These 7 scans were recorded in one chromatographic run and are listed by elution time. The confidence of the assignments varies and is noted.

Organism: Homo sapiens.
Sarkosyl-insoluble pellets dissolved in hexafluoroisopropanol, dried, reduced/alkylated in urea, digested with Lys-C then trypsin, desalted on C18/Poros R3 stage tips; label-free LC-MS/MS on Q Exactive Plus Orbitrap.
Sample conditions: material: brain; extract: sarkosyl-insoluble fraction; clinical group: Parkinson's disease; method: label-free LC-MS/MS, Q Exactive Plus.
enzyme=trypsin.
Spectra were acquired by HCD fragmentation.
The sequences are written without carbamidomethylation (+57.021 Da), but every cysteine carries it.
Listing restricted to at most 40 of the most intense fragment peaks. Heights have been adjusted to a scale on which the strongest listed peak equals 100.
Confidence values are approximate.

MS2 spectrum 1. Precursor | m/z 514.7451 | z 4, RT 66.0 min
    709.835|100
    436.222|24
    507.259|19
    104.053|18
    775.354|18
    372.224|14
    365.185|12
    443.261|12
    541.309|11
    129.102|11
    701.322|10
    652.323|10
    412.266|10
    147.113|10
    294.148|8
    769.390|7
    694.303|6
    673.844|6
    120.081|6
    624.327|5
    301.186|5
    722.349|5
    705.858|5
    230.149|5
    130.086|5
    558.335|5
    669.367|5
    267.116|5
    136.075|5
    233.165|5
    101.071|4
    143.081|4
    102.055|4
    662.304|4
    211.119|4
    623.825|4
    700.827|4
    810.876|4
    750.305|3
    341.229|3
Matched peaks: {"101.071": "immonium Q", "102.055": "immonium E", "104.053": "immonium M", "129.102": "y1-H2O", "130.086": "y1-NH3", "136.075": "immonium Y", "143.081": "internal-AA", "147.113": "y1", "211.119": "b2-NH3", "230.149": "y2-CH4SO", "294.148": "y2", "301.186": "y3-CH4SO", "341.229": "b3", "365.185": "y3", "372.224": "y4-CH4SO", "412.266": "b4", "436.222": "y4", "443.261": "y5-CH4SO", "507.259": "y5", "541.309": "b5", "652.323": "b11^2", "662.304": "y12-CH4SO^2", "669.367": "b6", "694.303": "y12^2", "700.827": "b12-H2O^2", "701.322": "b12-NH3^2", "709.835": "b12^2", "775.354": "b13^2", "810.876": "b14^2"}
Rank 1: ARLAEQAERYDDMAAAM[Oxidation]K
Certainty: 0.90
Close rivals: ARLAEQAERYDDMASAMK [0.10]
More than one peptide fits the precursor and some of the fragments.
Mods: oxidation on M17

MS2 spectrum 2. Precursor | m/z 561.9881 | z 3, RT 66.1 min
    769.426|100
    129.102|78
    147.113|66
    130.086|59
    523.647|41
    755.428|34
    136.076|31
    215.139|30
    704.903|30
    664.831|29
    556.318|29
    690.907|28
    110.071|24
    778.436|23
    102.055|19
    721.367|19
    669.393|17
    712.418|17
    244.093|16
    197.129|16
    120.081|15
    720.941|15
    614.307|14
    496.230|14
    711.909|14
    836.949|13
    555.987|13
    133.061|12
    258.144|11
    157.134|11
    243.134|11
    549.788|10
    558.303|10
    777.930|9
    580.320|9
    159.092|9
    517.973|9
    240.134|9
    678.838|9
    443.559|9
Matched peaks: {"102.055": "immonium E", "129.102": "y1-H2O", "130.086": "y1-NH3", "147.113": "y1", "244.093": "b2", "258.144": "y2-H2O", "523.647": "y13^3", "555.987": "precursor-H2O^3", "556.318": "precursor-NH3^3", "669.393": "b11^2", "704.903": "b12^2", "712.418": "y12-NH3^2", "720.941": "y12^2", "769.426": "b13^2"}
Rank 1: DQLRTQVVRLQAEK
Certainty: 0.90
Close rivals: none close
Mods: none

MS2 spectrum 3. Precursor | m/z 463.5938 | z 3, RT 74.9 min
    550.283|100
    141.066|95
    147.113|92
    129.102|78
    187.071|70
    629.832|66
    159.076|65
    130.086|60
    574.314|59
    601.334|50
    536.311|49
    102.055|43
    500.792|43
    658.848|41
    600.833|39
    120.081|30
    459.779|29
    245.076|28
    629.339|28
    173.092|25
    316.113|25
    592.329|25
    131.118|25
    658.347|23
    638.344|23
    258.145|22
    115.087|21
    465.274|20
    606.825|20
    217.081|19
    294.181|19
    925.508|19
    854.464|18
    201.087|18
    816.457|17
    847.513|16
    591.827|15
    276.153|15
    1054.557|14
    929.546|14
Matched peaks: {"120.081": "immonium F", "129.102": "y1-H2O", "130.086": "y1-NH3", "147.113": "y1", "294.181": "y2", "459.779": "y8^2", "574.314": "y10^2", "629.339": "y11-H2O^2", "629.832": "y11-NH3^2", "638.344": "y11^2", "847.513": "y7"}
Rank 1: IQNDAGVRIQFK
Certainty: 0.99
Close rivals: none close
Mods: none

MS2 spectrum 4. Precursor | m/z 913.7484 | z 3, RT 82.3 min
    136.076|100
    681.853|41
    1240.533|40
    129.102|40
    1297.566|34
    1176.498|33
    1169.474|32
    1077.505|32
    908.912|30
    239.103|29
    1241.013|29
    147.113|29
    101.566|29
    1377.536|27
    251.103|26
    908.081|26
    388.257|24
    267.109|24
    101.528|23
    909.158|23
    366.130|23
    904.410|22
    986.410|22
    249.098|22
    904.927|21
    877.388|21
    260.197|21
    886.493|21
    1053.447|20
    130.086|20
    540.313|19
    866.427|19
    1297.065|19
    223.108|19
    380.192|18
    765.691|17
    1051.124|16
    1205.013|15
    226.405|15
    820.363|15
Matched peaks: {"129.102": "y1-H2O", "130.086": "y1-NH3", "147.113": "y1", "260.197": "y2", "388.257": "y4", "681.853": "y13^2", "908.081": "precursor-NH3^3", "986.410": "b17^2", "1176.498": "b21^2", "1205.013": "b22^2", "1240.533": "b23^2", "1297.065": "b24^2", "1297.566": "b24^2 13C", "1377.536": "b12"}
Rank 1: [Acetyl]-AMAEGERTECAEPPRDEPPADGALK
Certainty: 0.90
Close rivals: none close
Mods: acetylation on the N-terminus

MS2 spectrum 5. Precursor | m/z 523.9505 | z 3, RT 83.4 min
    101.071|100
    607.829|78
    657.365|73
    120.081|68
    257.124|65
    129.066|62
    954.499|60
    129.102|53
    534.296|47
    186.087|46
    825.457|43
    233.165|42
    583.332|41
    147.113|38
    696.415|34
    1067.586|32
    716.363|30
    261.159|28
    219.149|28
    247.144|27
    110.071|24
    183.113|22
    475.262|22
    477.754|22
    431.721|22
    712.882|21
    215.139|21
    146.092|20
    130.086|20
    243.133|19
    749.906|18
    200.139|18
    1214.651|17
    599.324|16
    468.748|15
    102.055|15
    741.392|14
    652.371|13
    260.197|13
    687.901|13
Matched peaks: {"101.071": "a1", "129.102": "y1-H2O", "130.086": "y1-NH3", "147.113": "y1", "257.124": "b2", "599.324": "y11-NH3^2", "607.829": "y11^2", "657.365": "y12^2", "712.882": "y13-NH3^2", "1214.651": "y11"}
Rank 1: QQVSPIRNLSDGQK
Certainty: 0.60
Close rivals: another sequence or form [0.40]

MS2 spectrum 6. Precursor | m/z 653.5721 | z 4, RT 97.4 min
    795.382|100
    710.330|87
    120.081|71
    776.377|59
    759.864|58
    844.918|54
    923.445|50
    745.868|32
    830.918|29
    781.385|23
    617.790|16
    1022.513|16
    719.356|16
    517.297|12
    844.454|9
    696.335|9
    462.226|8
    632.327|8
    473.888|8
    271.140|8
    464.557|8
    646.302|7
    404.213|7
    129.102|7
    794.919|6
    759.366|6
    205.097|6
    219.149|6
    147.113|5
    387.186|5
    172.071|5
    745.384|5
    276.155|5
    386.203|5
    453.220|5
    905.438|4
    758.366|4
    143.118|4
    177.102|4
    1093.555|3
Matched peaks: {"120.081": "immonium F", "129.102": "y1-H2O", "147.113": "y1", "177.102": "internal-FG-CO", "205.097": "internal-FG", "276.155": "y2", "386.203": "y3-H2O", "387.186": "y3-NH3", "404.213": "y3", "453.220": "y8-H2O^2", "462.226": "y8^2", "473.888": "b11^3", "517.297": "y4", "617.790": "b9^2", "632.327": "y5", "646.302": "b10^2", "710.330": "b11^2", "719.356": "y6", "758.366": "y7-H2O", "759.864": "b12^2", "776.377": "y7", "795.382": "b13^2", "844.918": "b14^2", "905.438": "y8-H2O", "923.445": "y8", "1022.513": "y9", "1093.555": "y10"}
Rank 1: CLQRQNRYDGQVAVFGSDLQEK
Certainty: 0.99
Close rivals: none close
Mods: only the fixed ones

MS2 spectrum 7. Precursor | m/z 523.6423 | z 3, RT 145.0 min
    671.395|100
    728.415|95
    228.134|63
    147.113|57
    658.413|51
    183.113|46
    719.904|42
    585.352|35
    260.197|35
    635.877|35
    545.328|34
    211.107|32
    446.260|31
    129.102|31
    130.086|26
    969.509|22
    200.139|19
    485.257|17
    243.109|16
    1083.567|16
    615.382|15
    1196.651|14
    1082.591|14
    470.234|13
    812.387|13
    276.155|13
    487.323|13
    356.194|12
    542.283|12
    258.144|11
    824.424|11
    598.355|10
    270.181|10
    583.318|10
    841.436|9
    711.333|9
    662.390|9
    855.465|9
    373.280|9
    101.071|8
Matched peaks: {"101.071": "immonium Q", "129.102": "y1-H2O", "130.086": "y1-NH3", "147.113": "y1", "200.139": "a2", "211.107": "b2-NH3", "228.134": "b2", "243.109": "internal-QN", "260.197": "y2", "373.280": "y3", "487.323": "y4", "585.352": "y10^2", "598.355": "y5-NH3", "615.382": "y5", "635.877": "y11^2", "662.390": "y12-H2O^2", "671.395": "y12^2", "719.904": "y13-NH3^2", "728.415": "y13^2", "824.424": "b8-NH3", "1082.591": "b10"}
Rank 1: LNATGRDLLQNLLK
Certainty: 0.99
Close rivals: none close
Mods: none
Likely also present: LNQNLNDVLVGLEK (3+, m/z 523.63): y2 276.155, b3 356.194, y4 446.260, b4 470.234, y5 545.328, b5 583.318, y6 658.413, b7 812.387